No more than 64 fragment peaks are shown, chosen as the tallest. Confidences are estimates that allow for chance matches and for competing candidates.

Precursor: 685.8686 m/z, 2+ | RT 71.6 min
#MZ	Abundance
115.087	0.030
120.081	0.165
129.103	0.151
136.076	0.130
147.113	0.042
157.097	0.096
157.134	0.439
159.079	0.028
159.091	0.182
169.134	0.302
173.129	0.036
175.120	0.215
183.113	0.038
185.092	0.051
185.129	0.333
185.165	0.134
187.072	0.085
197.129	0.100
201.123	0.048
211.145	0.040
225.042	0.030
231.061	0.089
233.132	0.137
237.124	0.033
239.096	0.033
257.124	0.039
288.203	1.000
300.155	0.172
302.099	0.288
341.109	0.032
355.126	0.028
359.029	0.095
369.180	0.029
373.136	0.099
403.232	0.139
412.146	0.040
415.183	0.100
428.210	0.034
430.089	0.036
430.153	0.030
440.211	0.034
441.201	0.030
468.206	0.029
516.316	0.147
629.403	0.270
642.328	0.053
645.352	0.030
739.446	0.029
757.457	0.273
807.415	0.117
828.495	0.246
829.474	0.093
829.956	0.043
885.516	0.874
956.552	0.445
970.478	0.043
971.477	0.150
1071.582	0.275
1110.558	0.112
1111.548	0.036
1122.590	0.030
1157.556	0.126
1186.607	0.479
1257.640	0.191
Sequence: LADDAGAQLLDIR 99%
Intensity explained: 67%
Protein: Rhodanese domain-containing protein (A0A3Q7F5X4)
Protein's organism: Solanum lycopersicum
Stretches of unproven order: none
Labelled peaks: y1 +R at 175.12; y2 +I at 288.20; y3 +D at 403.23; y4 +L at 516.32; y5 +L at 629.40; y6 +Q at 757.46; y7 +A at 828.50; y8 +G at 885.52; y9 +A at 956.55; y10 +D at 1071.58; y11 +D at 1186.61; y12 +A at 1257.64; b2 +LA at 185.13; b3 +D at 300.16; b4 +D at 415.18; y6-H2O at 739.45; b5-H2O at 468.21; a2 at 157.13; int AD at 187.07; int DD at 231.06; int GAQ at 257.12; int ADD at 302.10; int ADDA at 373.14

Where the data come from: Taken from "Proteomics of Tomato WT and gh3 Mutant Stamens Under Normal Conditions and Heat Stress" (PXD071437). The sample derives from Solanum lycopersicum. Experimental condition: strain: Micro-Tom; material: stamens from 10 mm floral buds. Proteolytic enzyme: trypsin. Instrument = Q Exactive.